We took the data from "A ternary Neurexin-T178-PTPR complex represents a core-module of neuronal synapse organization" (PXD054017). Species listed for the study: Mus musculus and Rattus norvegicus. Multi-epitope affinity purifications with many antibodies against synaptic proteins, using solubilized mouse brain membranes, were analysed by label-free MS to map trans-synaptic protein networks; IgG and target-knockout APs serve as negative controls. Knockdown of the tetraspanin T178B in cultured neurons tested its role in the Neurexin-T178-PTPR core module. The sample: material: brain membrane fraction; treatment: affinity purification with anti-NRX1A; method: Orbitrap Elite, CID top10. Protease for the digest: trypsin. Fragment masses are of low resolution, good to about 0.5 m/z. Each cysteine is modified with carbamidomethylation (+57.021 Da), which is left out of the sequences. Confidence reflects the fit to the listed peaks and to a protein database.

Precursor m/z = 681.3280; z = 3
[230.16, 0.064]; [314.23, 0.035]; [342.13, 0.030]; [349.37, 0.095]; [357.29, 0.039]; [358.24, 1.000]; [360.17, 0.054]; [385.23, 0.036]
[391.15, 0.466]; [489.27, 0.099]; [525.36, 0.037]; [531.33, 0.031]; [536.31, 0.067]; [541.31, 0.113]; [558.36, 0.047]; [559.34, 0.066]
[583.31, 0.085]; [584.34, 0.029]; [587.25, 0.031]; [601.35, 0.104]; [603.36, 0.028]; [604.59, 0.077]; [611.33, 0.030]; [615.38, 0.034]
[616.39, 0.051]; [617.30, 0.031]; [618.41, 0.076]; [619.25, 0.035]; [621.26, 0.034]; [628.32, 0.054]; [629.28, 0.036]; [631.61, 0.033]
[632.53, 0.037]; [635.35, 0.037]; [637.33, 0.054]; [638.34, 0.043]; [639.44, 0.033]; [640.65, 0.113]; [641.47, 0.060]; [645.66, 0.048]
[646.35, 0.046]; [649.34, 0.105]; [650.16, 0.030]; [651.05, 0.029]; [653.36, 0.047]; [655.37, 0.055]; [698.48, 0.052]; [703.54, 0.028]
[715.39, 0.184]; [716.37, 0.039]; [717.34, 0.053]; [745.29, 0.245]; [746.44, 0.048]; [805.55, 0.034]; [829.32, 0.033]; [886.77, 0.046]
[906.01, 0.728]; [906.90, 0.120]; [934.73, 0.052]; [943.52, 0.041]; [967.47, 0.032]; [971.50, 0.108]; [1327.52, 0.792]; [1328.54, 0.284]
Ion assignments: 314.23 = y2-NH3, 349.37 = y6-H2O++, 357.29 = a3, 358.24 = y6++ or y10+++, 385.23 = b3, 531.33 = y4, 536.31 = y10++, 558.36 = b10++, 616.39 = b5, 618.41 = y5, 619.25 = y5 isotope, 640.65 = y12-H2O++ or y12-NH3++, 649.34 = y12++, 715.39 = y6, 716.37 = y6 isotope, 717.34 = a6, 745.29 = b6, 746.44 = b6 isotope, 829.32 = y15++, 967.47 = y9-NH3, 971.50 = b8, 1327.52 = b12, 1328.54 = b12 isotope
Putative peptide: LRDACEPESGPDPSTVRR [high, 99%]
Calculated mass: 2040.9647 Da
Precursor error: -1.2 ppm
Explained intensity: 53%
Bonds covered: 8 of 17
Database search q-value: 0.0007
Order not shown by the fragments: L1-D3, A4-C5, P7-E8, S9-G10, P11-D12, T15-R18